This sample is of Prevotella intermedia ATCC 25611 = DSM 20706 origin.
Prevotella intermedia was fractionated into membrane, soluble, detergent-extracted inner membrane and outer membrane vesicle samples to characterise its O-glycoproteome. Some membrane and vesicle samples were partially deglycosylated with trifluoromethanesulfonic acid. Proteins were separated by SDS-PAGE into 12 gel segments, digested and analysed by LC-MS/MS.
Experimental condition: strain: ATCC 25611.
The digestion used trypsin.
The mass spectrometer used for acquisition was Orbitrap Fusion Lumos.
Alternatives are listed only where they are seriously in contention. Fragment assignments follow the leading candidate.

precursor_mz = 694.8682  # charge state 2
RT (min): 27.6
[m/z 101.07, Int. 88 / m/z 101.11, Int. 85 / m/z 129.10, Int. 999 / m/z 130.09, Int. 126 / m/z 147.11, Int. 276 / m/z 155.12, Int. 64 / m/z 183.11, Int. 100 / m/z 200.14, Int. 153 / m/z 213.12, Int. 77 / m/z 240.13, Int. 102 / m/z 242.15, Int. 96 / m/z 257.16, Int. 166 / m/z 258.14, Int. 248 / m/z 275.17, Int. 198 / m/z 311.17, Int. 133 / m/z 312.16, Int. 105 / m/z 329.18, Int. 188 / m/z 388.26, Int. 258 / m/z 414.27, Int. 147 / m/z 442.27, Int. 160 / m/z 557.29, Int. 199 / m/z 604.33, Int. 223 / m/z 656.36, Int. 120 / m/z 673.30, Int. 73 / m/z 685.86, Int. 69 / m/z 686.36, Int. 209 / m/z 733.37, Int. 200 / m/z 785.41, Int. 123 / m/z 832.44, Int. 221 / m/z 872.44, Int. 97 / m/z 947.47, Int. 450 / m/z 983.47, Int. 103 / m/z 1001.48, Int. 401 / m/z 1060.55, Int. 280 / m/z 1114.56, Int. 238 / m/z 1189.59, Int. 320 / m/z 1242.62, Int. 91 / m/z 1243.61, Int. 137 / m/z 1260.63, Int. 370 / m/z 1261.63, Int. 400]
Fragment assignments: [(101.07, "imm Q"), (101.11, "a1"), (129.10, "y1-H2O"), (130.09, "y1-NH3"), (147.11, "y1"), (183.11, "b2-NH3"), (200.14, "b2"), (242.15, "LQ internal"), (257.16, "y2-H2O"), (258.14, "y2-NH3"), (275.17, "y2"), (311.17, "b3-H2O"), (312.16, "b3-NH3"), (329.18, "b3"), (388.26, "y3"), (414.27, "a4"), (442.27, "b4"), (557.29, "b5"), (604.33, "y5"), (656.36, "b6"), (685.86, "parent-H2O²⁺"), (686.36, "parent-NH3²⁺"), (733.37, "y6"), (785.41, "b7"), (832.44, "y7"), (872.44, "b8"), (947.47, "y8"), (983.47, "b9-H2O"), (1001.48, "b9"), (1060.55, "y9"), (1114.56, "b10"), (1189.59, "y10"), (1242.62, "b11"), (1243.61, "y11-NH3"), (1260.63, "y11"), (1261.63, "y11 M+1")]
Sequence: KAEIDVQ(+0.98)SELQK (high, 99%)
Theoretical neutral mass: 1387.7195 Da; Error: +1.7 ppm; Intensity explained: 96%; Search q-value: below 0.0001; Precursor neutral mass: 1387.722 Da; Order not fixed by the main ion series: none